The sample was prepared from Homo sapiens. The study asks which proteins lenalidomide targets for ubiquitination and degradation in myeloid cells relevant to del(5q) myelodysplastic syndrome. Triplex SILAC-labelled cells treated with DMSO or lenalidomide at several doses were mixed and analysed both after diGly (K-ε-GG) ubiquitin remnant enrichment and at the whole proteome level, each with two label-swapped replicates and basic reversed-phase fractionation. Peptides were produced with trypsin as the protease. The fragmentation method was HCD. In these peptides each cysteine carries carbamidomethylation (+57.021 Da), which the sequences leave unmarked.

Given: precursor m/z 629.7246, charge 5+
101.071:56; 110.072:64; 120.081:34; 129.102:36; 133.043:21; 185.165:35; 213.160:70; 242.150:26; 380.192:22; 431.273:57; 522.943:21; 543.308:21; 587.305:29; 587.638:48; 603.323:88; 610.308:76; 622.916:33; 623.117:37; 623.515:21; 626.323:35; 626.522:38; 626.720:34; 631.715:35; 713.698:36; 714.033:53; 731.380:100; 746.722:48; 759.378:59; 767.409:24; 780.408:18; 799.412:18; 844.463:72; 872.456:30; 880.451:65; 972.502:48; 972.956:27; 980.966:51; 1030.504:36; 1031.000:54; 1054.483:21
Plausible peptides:
1. KKFACNGTVIEHPEYGEVIQLQGDQRK: 99%
Modifications: only the fixed ones | Chemical formula: C137H218N40O43S | Mass error: +1.4 ppm | Observed mass: 3143.587 Da | Residues the ladder does not order: F3-N6, I10-H12, P13-E14, Y15-E17, I19-Q20, G23-D24, Q25-K27
Peak labels:
101.07 immonium Q
110.07 immonium H
120.08 immonium F
129.10 b(2) 2+
133.04 immonium C(cam)
185.17 internal VI-CO
213.16 internal VI
242.15 internal IQ
380.19 internal IEH
431.27 y(3)
543.31 y(9) 2+
587.31 y(15) 3+
587.64 y(15) 3+ 13C
603.32 y(5)
626.32 parent-NH3 5+
626.52 parent-NH3 5+ 13C
626.72 parent-NH3 5+ 13C2
713.70 y(18) 3+
714.03 y(18) 3+ 13C
731.38 y(6)
746.72 y(19) 3+
767.41 y(13) 2+
780.41 y(20) 3+
799.41 y(21) 3+
844.46 y(7)
880.45 y(15) 2+
980.97 b(17) 2+
1030.50 b(18) 2+
1031.00 b(18) 2+ 13C